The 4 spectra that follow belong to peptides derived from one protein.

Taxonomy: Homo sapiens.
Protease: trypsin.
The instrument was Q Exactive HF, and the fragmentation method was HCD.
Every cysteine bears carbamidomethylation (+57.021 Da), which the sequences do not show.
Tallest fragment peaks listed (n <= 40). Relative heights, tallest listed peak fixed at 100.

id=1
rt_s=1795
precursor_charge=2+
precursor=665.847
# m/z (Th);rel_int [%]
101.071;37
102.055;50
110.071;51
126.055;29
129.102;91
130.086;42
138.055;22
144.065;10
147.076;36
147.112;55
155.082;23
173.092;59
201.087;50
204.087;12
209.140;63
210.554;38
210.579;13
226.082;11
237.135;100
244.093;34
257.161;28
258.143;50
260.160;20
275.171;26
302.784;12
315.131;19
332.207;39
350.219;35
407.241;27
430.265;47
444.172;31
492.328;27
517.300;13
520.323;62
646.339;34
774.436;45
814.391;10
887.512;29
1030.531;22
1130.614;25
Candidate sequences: {"AENELKELEQK": "confident"}
What each peak is: immonium Q (101.071), immonium E (102.055), y1-H2O (129.102), y1-NH3 (130.086), y1 (147.112), a2 (173.092), b2 (201.087), y2-H2O (257.161), y2-NH3 (258.143), y2 (275.171), b3 (315.131), b4 (444.172), y4 (517.300), y5 (646.339), y6 (774.436), b7 (814.391), y7 (887.512), y9 (1130.614)

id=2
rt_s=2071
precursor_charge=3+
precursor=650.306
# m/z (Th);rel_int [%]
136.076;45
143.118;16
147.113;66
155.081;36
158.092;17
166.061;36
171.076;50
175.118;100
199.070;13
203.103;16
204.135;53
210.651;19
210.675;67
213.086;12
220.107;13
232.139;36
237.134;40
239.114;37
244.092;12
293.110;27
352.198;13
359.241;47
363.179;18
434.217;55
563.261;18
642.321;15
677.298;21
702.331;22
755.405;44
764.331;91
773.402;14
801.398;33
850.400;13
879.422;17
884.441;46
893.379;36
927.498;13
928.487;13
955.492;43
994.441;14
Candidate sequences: {"LQRELDEATESNEAMGR": "confident"}
What each peak is: y1-NH3 (158.092), y1 (175.118), y2 (232.139), int(NE) (244.092), y3 (363.179), y4 (434.217), y5 (563.261), y6 (677.298), b6 (755.405), y7 (764.331), b15-H2O++ (850.400), b7 (884.441), y8 (893.379), b8 (955.492), y9 (994.441)

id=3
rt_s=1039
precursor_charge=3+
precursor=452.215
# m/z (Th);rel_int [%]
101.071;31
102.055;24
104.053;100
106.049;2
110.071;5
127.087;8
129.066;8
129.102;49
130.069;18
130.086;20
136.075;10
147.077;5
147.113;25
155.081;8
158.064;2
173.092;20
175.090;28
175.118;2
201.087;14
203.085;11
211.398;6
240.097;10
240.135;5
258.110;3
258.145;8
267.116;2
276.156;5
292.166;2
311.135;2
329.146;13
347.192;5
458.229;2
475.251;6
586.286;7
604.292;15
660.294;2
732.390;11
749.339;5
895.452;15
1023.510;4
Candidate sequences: {"MAEQYKEQAEK": "confident"}
What each peak is: immonium Q (101.071), immonium E (102.055), immonium M (104.053), y1-H2O (129.102), y2-NH3++ (130.069), y1-NH3 (130.086), immonium Y (136.075), y1 (147.113), int(AE-CO) (173.092), a2 (175.090), int(AE) (201.087), b2 (203.085), int(EQ-H2O) (240.097), int(EQ) (258.110), y2-H2O (258.145), y2 (276.156), int(YK) (292.166), int(AEQ-H2O) (311.135), int(AEQ) (329.146), y3 (347.192), y4-NH3 (458.229), y4 (475.251), y5-H2O (586.286), y5 (604.292), y6 (732.390), y7 (895.452), y8 (1023.510)

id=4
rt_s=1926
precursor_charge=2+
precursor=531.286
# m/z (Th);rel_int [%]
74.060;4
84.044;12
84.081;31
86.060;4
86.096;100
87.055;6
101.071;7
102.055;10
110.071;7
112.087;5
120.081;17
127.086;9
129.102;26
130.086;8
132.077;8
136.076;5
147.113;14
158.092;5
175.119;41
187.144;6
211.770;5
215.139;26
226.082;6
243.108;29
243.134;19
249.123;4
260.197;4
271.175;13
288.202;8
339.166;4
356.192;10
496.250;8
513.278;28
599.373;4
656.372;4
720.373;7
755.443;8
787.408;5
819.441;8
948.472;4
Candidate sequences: {"LEVNM(+15.99)QALK": "fairly confident", "LEVNLQAM(+15.99)K": "doubtful"}
The evidence is split between these peptides.
What each peak is for the leading candidate: immonium E-H2O (84.044), immonium K-NH3 (84.081), immonium L/I (86.096), immonium N (87.055), immonium Q (101.071), immonium E (102.055), y1-H2O (129.102), y1-NH3 (130.086), y1 (147.113), a2 (215.139), b2 (243.134), y2 (260.197), y6-CH4SO (656.372), y6 (720.373), y7-CH4SO (755.443), y7 (819.441)

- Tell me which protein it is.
  Myosin-11 (MYH11, P35749).